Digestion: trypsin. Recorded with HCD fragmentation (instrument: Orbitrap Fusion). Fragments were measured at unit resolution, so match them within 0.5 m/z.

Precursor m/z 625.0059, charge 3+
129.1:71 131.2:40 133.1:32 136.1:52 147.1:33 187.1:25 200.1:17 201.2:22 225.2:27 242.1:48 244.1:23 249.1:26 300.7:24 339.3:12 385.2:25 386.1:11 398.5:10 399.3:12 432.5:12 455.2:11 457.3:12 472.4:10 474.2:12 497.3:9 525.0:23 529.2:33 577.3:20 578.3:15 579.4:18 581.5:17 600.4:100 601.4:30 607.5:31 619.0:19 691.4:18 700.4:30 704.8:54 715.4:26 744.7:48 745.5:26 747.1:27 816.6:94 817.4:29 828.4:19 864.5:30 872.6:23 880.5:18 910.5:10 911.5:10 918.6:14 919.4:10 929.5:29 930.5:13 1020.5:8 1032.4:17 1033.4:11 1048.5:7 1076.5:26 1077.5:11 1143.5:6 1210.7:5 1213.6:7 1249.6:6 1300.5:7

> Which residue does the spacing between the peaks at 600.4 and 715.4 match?
Between the peaks lies a gap of 115.0, matching aspartate (D), for which the residue mass is 115.0.

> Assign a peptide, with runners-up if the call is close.
LQTMVSHFTIDPSRIK
Match probability: 99%

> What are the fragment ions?
y1-H2O 129.1; y1 147.1; b2-NH3 225.2; b2 242.1; y5(2+) 300.7; y3-NH3 or b7(2+) 399.3; b4 474.2; y5 600.4; y5 isotope 601.4; y10(2+) 607.5; precursor-H2O(3+) 619.0; y12-H2O(2+) 691.4; y12(2+) 700.4; y6 715.4; y14(2+) 816.6; y7 828.4; y15(2+) 880.5; y8-H2O 911.5; y8 929.5; y8 isotope 930.5; y9 1076.5; y9 isotope 1077.5; y10 1213.6; y11 1300.5

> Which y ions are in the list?
y1, y5, y6, y7, y8, y9, y10, y11, y12, y14 and y15.

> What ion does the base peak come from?
The ion at m/z 600.4 is y5, corresponding to the last 5 residues (PSRIK), charge 1+.